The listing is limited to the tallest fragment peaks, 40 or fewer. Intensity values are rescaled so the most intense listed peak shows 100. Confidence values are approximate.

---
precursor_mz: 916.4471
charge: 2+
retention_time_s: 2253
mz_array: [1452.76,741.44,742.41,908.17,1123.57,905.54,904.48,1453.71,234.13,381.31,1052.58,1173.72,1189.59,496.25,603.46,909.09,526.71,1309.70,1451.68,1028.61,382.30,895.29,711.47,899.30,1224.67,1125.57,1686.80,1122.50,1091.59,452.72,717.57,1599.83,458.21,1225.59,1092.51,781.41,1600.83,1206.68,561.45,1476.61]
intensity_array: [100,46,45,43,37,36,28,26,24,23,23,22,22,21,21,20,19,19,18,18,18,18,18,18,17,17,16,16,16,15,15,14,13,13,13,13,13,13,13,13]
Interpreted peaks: 234.13 is y2, 381.31 is y3, 496.25 is y4, 781.41 is y7, 1091.59 is y9, 1206.68 is y10, 458.21 is b4, 741.44 is b7, 904.48 is b8, 452.72 is b8++, 1122.50 is b10, 1451.68 is b13, 1189.59 is y10-NH3, 1092.51 is y9 isotope
Leading candidate: RAETPADYFATLDFSK [0.99]
Share of listed intensity explained: 31%
Order not fixed by the main ion series: R1-T4, P5-A6, T11-L12, S15-K16

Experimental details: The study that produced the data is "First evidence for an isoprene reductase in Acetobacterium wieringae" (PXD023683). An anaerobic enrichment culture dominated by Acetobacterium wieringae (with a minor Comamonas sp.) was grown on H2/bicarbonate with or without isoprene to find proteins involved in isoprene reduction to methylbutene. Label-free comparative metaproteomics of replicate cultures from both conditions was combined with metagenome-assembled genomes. Sample conditions: organism: enrichment culture (Acetobacterium wieringae and Comamonas sp.); material: cells; medium: H2/bicarbonate minimal medium; treatment: no isoprene; time: 10 days. Protease: trypsin. How were the spectra acquired? On Orbitrap Fusion Lumos, using HCD. The fragment scans are low resolution (about ±0.5 m/z).